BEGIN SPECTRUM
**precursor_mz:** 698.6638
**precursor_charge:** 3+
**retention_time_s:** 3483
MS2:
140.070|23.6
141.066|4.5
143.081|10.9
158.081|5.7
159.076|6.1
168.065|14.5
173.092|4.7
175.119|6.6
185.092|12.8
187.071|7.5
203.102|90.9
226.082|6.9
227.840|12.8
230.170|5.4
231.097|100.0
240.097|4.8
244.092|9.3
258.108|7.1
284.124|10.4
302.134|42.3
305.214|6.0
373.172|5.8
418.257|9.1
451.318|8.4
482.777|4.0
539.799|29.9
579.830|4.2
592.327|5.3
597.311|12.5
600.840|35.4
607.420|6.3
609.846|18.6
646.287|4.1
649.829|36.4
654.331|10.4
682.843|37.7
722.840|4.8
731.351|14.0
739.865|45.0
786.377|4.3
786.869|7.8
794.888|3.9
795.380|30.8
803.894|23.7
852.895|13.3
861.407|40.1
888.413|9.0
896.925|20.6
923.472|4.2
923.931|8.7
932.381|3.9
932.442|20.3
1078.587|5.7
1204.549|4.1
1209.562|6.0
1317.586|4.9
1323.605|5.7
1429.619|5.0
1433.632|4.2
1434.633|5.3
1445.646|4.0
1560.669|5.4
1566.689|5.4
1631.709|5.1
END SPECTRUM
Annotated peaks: 451.318 = y1; 607.420 = y2; 418.257 = y4^2+; 482.777 = y5^2+; 1078.587 = y6; 539.799 = y6^2+; 597.311 = y7^2+; 654.331 = y8^2+; 682.843 = y9^2+; 739.865 = y10^2+; 803.894 = y11^2+; 861.407 = y12^2+; 896.925 = y13^2+; 932.442 = y14^2+; 231.097 = b2; 302.134 = b3; 373.172 = b4; 731.351 = y10-NH3^2+; 794.888 = y11-H2O^2+; 795.380 = y11-NH3^2+; 852.895 = y12-NH3^2+; 888.413 = y13-NH3^2+; 923.931 = y14-NH3^2+; 284.124 = b3-H2O; 203.102 = a2; 143.081 = int. AA; 159.076 = int. AD-CO; 187.071 = int. AD; 244.092 = int. DQ; 258.108 = int. AAD; 305.214 = cleaved tag
Top candidate: TEAADQNGNDNENNRK[TMTpro], probability 99%
Modified residues: a TMTpro tag on K16
Chemical formula: C75[13C]7H133N27[15N]2O35
Calculated mass: 2092.9694 Da
Explained intensity: 69%
Species: Homo sapiens
Precursor neutral mass: 2092.970 Da

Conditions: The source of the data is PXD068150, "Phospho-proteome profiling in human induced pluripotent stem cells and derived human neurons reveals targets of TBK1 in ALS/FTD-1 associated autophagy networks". The analysed material came from Homo sapiens. Sample conditions: method: TMTpro 18-plex, Orbitrap HCD MS2. Digestion: trypsin. The experiment used HCD for fragmentation.